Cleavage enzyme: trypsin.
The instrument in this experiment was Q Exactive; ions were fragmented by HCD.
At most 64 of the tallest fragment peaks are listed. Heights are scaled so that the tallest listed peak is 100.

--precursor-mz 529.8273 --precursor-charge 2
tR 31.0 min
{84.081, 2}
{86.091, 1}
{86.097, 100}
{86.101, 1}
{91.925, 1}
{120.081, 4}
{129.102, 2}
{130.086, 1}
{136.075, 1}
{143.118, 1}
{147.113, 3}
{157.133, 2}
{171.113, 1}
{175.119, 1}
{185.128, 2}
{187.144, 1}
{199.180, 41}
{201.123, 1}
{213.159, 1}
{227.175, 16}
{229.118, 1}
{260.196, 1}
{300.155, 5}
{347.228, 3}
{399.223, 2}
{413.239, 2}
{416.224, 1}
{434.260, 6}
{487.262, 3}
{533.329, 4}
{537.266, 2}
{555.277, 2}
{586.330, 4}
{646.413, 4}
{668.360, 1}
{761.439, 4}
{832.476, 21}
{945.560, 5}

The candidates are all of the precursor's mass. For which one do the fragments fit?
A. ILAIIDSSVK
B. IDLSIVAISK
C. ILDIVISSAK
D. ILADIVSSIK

Answer: D
Tally of matched b and y ions: 5 for A, 4 for B, 4 for C and 11 for D.

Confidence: 99%
Fragment annotation:
84.081 → immonium K-NH3
86.097 → immonium L/I
129.102 → y1-H2O
130.086 → y1-NH3
147.113 → y1
157.133 → internal-LA-CO
185.128 → internal-LA
199.180 → a2
201.123 → internal-SI
213.159 → internal-IV
227.175 → b2
229.118 → internal-DI
260.196 → y2
300.155 → internal-LAD
347.228 → y3
399.223 → internal-ADIV
413.239 → b4
434.260 → y4
533.329 → y5
646.413 → y6
761.439 → y7
832.476 → y8
945.560 → y9